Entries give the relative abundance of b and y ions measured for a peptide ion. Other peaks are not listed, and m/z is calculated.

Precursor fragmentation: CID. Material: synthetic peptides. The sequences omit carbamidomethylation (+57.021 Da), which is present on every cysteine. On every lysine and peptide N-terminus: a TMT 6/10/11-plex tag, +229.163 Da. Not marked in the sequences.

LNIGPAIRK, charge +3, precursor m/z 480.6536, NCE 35
188.642[6] [y1++] 323.234[6] [y3++] 343.254[19] [b1+] 376.276[53] [y1+] 407.279[17] [y5++] 435.790[33] [y6++] 457.297[44] [b2+] 492.332[11] [y7++] 532.843[39] [b8++] 549.353[100] [y8++]
570.381[19] [b3+] 627.403[89] [b4+] 795.493[33] [b6+] 813.551[3] [y5+] 870.572[6] [y6+] 908.577[8] [b7+]

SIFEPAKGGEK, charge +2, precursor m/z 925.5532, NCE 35
317.202[13] [b1+] 376.276[73] [y1+] 430.286[19] [b2+] 524.332[4] [y6++] 562.340[4] [y3+] 572.858[41] [y7++] 577.355[21] [b3+] 616.376[3] [b7++] 619.361[23] [y4+] 637.379[9] [y8++]
644.887[23] [b8++] 673.398[4] [b9++] 706.397[57] [b4+] 737.919[21] [b10++] 767.456[20] [y10++] 803.450[5] [b5+] 874.487[13] [b6+] 976.619[7] [y5+] 1047.656[2] [y6+] 1144.709[100] [y7+]
1231.745[19] [b7+] 1273.752[16] [y8+] 1288.767[1] [b8+] 1345.788[1] [b9+] 1420.820[15] [y9+] 1474.831[27] [b10+] 1533.904[5] [y10+]

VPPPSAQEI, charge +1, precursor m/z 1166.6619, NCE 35
644.325[4] [y6+] 707.429[4] [b5+] 741.378[8] [y7+] 778.466[1] [b6+] 838.430[100] [y8+] 906.525[1] [b7+] 1035.567[2] [b8+]

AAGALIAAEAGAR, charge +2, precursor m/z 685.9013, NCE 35
246.156[2] [y2+] 287.651[11] [y6++] 301.207[67] [b1+] 303.178[4] [y3+] 323.169[4] [y7++] 372.244[24] [b2+] 374.215[56] [y4+] 379.711[4] [y8++] 429.266[42] [b3+] 436.253[7] [y9++]
471.772[36] [y10++] 500.303[47] [b4+] 503.257[13] [y5+] 535.801[29] [y12++] 574.294[31] [y6+] 613.387[100] [b5+] 645.331[71] [y7+] 726.471[42] [b6+] 758.416[38] [y8+] 797.508[33] [b7+]
868.545[36] [b8+] 871.500[51] [y9+] 942.537[36] [y10+] 997.588[40] [b9+] 999.558[47] [y11+] 1068.625[18] [b10+] 1070.595[73] [y12+] 1125.646[13] [b11+] 1196.684[22] [b12+]

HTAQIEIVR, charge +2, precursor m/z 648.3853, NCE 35
258.661[1] [y4++] 274.187[4] [y2+] 334.190[11] [b4++] 367.229[28] [b1+] 387.271[38] [y3+] 390.732[14] [b5++] 455.253[66] [b6++] 468.277[12] [b2+] 511.795[21] [b7++] 516.314[9] [y4+]
539.314[13] [b3+] 561.329[8] [b8++] 629.398[15] [y5+] 667.372[23] [b4+] 757.457[13] [y6+] 780.457[18] [b5+] 828.494[40] [y7+] 909.499[69] [b6+] 929.541[100] [y8+] 1022.583[30] [b7+]
1121.652[51] [b8+]

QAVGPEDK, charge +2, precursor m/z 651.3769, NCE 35
358.229[43] [b1+] 359.203[13] [y4++] 376.276[86] [y1+] 387.713[1] [y5++] 429.266[60] [b2+] 472.766[5] [y7++] 491.303[17] [y2+] 528.334[76] [b3+] 585.356[36] [b4+] 620.345[14] [y3+]
682.409[2] [b5+] 717.398[37] [y4+] 774.419[100] [y5+] 811.451[16] [b6+] 873.488[40] [y6+] 926.478[79] [b7+] 944.525[54] [y7+]

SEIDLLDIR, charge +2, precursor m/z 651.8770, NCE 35
288.203[73] [y2+] 446.245[3] [b2+] 559.329[2] [b3+] 629.398[21] [y5+] 674.356[28] [b4+] 787.440[3] [b5+] 857.509[2] [y7+] 900.524[3] [b6+] 1015.551[100] [b7+] 1128.635[2] [b8+]

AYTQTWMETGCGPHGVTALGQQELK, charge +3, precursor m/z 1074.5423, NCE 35
376.276[30] [y1+] 464.271[10] [b2+] 489.360[18] [y2+] 522.816[3] [y7++] 558.335[3] [y8++] 565.318[9] [b3+] 608.859[4] [y9++] 618.402[9] [y3+] 658.393[3] [y10++] 693.377[10] [b4+]
746.461[43] [y4+] 755.433[11] [y12++] 794.425[15] [b5+] 803.959[11] [y13++] 832.470[11] [y14++] 874.520[10] [y5+] 912.485[14] [y15++] 925.414[66] [b14++] 931.541[97] [y6+] 940.996[25] [y16++]
953.924[95] [b15++] 980.504[28] [b6+] 991.520[33] [y17++] 1003.459[97] [b16++] 1044.625[100] [y7+] 1053.982[90] [b17++] 1056.041[23] [y18++] 1089.501[41] [b18++] 1111.544[14] [b7+] 1115.662[42] [y8+]
1121.562[15] [y19++] 1146.043[62] [b19++] 1174.554[16] [b20++] 1214.601[16] [y20++] 1216.710[85] [y9+] 1238.583[32] [b21++] 1240.587[38] [b8+] 1265.125[14] [y21++] 1302.612[24] [b22++] 1315.778[18] [y10+]
1329.154[6] [y22++] 1341.635[14] [b9+] 1367.134[30] [b23++] 1372.800[73] [y11+] 1379.678[14] [y23++] 1398.656[11] [b10+] 1423.676[15] [b24++] 1461.210[24] [y24++] 1509.859[8] [y12+] 1558.687[18] [b11+]
1606.911[5] [y13+] 1615.708[11] [b12+] 1663.933[4] [y14+] 1849.820[5] [b14+] 1880.985[3] [y16+] 1982.033[1] [y17+]

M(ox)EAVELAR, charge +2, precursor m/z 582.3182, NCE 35
175.119[17] [y1+] 246.156[2] [y2+] 359.240[100] [y3+] 377.206[13] [b1+] 488.283[7] [y4+] 506.248[30] [b2+] 577.285[1] [b3+] 587.351[4] [y5+] 658.388[53] [y6+] 676.354[14] [b4+]
787.431[27] [y7+] 805.396[92] [b5+] 918.480[21] [b6+] 989.518[40] [b7+]

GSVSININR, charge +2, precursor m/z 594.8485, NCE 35
175.119[16] [y1+] 287.192[10] [b1+] 289.162[6] [y2+] 315.190[2] [y5++] 358.706[12] [y6++] 374.224[24] [b2+] 402.246[7] [y3+] 473.292[30] [b3+] 516.289[24] [y4+] 560.324[56] [b4+]
629.373[10] [y5+] 673.408[39] [b5+] 716.405[38] [y6+] 787.451[100] [b6+] 815.473[23] [y7+] 900.535[55] [b7+] 902.505[22] [y8+] 1014.578[78] [b8+]

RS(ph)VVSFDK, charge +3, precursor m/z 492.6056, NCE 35
193.639[5] [b1++] 277.138[59] [b2++] 319.689[2] [y3++] 326.673[7] [b3++] 363.205[24] [y4++] 376.276[100] [y1+] 386.271[3] [b1+] 412.739[2] [y5++] 419.723[11] [b5++] 462.274[5] [y6++]
550.771[20] [b7++] 638.371[37] [y3+] 652.338[1] [b3+] 725.403[58] [y4+] 751.406[3] [b4+] 824.472[12] [y5+] 923.540[6] [y6+]

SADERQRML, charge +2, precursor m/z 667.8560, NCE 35
263.142[3] [y2+] 274.155[1] [y4++] 317.202[3] [b1+] 388.239[2] [b2+] 394.709[2] [b5++] 416.727[11] [y6++] 419.243[3] [y3+] 458.738[2] [b6++] 503.266[100] [b3+] 509.759[6] [y8++]
536.788[24] [b7++] 547.302[12] [y4+] 602.309[43] [b8++] 632.309[30] [b4+] 703.403[19] [y5+] 788.410[5] [b5+] 832.446[59] [y6+] 916.469[1] [b6+] 1072.570[2] [b7+]

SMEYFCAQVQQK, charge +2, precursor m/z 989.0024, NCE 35
317.202[11] [b1+] 376.276[54] [y1+] 448.243[18] [b2+] 465.782[1] [y6++] 504.334[44] [y2+] 545.797[2] [y7++] 577.285[100] [b3+] 619.332[4] [y8++] 632.393[63] [y3+] 700.863[1] [y9++]
731.461[58] [y4+] 740.349[90] [b4+] 765.385[2] [y10++] 830.905[4] [y11++] 859.520[71] [y5+] 887.417[73] [b5+] 930.557[79] [y6+] 1047.448[58] [b6+] 1090.588[92] [y7+] 1118.485[39] [b7+]
1237.656[81] [y8+] 1246.543[84] [b8+] 1345.612[64] [b9+] 1400.719[68] [y9+] 1473.670[36] [b10+] 1529.762[23] [y10+] 1601.729[20] [b11+] 1660.802[17] [y11+]